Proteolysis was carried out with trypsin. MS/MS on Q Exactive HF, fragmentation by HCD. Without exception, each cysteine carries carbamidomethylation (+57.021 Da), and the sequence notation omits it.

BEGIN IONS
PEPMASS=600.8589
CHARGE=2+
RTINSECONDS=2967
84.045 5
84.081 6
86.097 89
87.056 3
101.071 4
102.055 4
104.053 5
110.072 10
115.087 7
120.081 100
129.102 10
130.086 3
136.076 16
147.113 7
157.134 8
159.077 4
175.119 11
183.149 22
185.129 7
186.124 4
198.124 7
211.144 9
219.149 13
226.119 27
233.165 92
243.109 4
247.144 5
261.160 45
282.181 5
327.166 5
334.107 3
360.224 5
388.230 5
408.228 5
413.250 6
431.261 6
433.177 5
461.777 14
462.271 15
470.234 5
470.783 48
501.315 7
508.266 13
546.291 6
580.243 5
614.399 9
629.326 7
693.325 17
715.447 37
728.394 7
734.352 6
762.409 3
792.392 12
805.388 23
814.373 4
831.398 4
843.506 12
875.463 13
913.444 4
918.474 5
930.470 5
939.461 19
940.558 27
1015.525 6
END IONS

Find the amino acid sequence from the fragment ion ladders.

Charge 2+ and m/z 600.8589 put the neutral mass of the precursor at 1199.703 Da.

y series, reading in from the C-terminus, initial value water plus a proton (19.018):
y1 175.119: +156.101 = R
y3 388.230: +213.111 = possibly G + R, or N + V
y4 501.315: +113.085 = L/I
y5 614.399: +113.084 = L/I
y6 715.447: +101.048 = T
y7 843.506: +128.059 = Q
y8 940.558: +97.052 = P
The last y ion falls 260.15 short of MH+, which corresponds to possibly F + L/I

The steps fix [260.15]PQTLL[213.111]R, where a mass stands for residues that they leave open. I and L are not distinguished.

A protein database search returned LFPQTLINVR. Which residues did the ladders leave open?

260.15: LF, 260.152 by calculation
213.111: NV, 213.111 by calculation
The peptide's calculated mass is 1199.703 Da.

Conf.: 99%
Explained peaks: F immonium 120.081; a2 233.165; L/I immonium 86.097; y8++ 470.783; b2 261.160; y6 715.447; y8 940.558; PQ internal 226.119; y8-NH3++ 462.271; y8-H2O++ 461.777; y7 843.506; y1 175.119; y5 614.399; PQ-CO internal 198.124; y4 501.315; y7-H2O++ 413.250; PQT internal 327.166; Q-NH3 immonium 84.045; y3 388.230; Q immonium 101.071; N immonium 87.056
Probably mixed in: FLFVM[Oxidation]DAVNK [z=2] - y1 147.113; y3 360.224; b3 408.228; y4 431.261; y5 546.291; y6 693.325; y7 792.392; b8 939.461